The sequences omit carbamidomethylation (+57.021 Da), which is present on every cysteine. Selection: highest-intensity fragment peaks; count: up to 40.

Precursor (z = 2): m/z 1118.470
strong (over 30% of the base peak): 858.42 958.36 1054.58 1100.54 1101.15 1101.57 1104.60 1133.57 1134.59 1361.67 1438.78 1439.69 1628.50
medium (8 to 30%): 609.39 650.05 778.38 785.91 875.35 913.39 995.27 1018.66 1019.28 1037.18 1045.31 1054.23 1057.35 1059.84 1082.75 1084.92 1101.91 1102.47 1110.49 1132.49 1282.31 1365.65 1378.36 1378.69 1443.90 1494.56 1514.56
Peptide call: GKLDEAEDNMNCHLSNCTK
Chance of being right: 90%
Monoisotopic mass: 2234.9355 Da | Share of listed intensity explained: 21% | Bonds covered: 5 of 18 | Order not fixed by the main ion series: G1-D8, N9-M10, C12-H13, S15-K19
Fragment matches:
609.39: y5+
858.42: b8+
1019.28: y8+
1133.57: y9+
1134.59: y9+ isotope
1378.69: y11+
1514.56: b13+

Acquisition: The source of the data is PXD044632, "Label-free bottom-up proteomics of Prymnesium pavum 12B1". Sample organism: Prymnesium parvum. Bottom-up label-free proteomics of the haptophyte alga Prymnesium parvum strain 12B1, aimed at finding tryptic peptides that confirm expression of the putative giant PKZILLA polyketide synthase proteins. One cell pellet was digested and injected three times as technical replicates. Experimental condition: strain: 12B1; material: lyophilized cell pellet; extract: tryptic peptides (urea/SDS lysate). Proteolysis was carried out with trypsin. These are CID spectra acquired on Orbitrap Fusion. Fragment tolerance: 0.5 m/z.